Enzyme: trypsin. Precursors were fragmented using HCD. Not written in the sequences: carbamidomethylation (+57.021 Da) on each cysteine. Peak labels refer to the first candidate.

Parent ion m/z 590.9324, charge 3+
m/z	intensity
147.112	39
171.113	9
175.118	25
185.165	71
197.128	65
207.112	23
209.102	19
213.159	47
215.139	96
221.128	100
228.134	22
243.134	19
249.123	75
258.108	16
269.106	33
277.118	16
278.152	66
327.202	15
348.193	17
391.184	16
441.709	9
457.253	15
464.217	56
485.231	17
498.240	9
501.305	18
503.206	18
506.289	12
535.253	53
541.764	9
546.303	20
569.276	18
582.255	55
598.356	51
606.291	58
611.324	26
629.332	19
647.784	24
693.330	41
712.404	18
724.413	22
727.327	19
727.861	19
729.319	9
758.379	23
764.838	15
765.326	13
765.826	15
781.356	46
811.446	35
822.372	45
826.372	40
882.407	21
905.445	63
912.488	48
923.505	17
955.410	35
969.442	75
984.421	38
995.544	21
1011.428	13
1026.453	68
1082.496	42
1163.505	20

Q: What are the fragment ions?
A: y1 +K 147.112; y2 +M 278.152; y4 +GE 464.217; y5 +A 535.253; y6 +A 606.291; y8 +GY 826.372; y9 +E 955.410; y10 +A 1026.453; y11 +H 1163.505; y11^2 582.255; y12^2 +M 647.784; y13^2 +Y 729.319; y14^2 +A 764.838; b2 +EL 243.134; b6-18 727.327; b9-18 984.421; a2 215.139; int(AEG) 258.108; int(LAY) 348.193; int(AYMH) 503.206

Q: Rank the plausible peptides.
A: ELAYMHAEGYAAGEMK
ID confidence: firm

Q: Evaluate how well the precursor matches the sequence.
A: The theoretical value, m/z 590.9324, yields a relative error of 0.0 ppm.

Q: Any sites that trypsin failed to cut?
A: Missed sites: 0.

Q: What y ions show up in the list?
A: y1, y2, y4, y5, y6, y8, y9, y10, y11, y12, y13 and y14.

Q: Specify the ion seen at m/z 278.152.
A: m/z 278.152 is assigned as y2, that is, the last 2 residues (MK), charge 1+.